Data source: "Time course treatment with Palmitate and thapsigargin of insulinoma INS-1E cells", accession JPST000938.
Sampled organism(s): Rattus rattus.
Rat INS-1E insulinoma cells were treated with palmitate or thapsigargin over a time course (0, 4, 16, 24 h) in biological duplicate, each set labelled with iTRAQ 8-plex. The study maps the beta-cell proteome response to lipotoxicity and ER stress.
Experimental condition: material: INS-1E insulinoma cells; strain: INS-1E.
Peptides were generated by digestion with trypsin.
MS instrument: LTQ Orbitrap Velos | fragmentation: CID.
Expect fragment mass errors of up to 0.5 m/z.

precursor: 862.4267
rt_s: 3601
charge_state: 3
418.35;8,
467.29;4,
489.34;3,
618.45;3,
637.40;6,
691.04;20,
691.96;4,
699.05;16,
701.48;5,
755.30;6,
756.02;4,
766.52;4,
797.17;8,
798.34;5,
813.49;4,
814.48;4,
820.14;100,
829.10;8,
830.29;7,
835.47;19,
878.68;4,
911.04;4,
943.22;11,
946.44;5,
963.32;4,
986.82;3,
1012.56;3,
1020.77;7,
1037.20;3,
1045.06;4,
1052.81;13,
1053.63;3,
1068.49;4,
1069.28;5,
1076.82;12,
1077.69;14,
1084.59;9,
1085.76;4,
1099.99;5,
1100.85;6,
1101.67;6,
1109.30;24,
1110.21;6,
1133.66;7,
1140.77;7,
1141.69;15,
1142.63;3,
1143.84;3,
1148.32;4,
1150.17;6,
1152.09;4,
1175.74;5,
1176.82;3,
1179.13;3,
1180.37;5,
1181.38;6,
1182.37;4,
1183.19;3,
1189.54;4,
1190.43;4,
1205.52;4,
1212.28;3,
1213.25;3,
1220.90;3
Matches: {"(itraq8)-LAEQAERYDEM(ox)VESM(diox)K(itraq8)": "probable"}
Precursor mass error: -1.1 ppm | Share of listed intensity explained: 38% | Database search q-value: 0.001 | From protein: 14-3-3 protein epsilon (Ywhae, P62260) | Order taken from the database: Q4-E6, R7-D9, V12-E13, S14-K16
Fragment matches: 418.35 [b1+]; 489.34 [b2+]; 618.45 [b3+]; 691.04 [b9++]; 701.48 [y3+]; 820.14 [b11-H2O++ or y10++]; 829.10 [b11++]; 943.22 [b13++]; 946.44 [b6+]; 1076.82 [y6+]; 1084.59 [y15++ or b7-H2O+]; 1205.52 [y7+]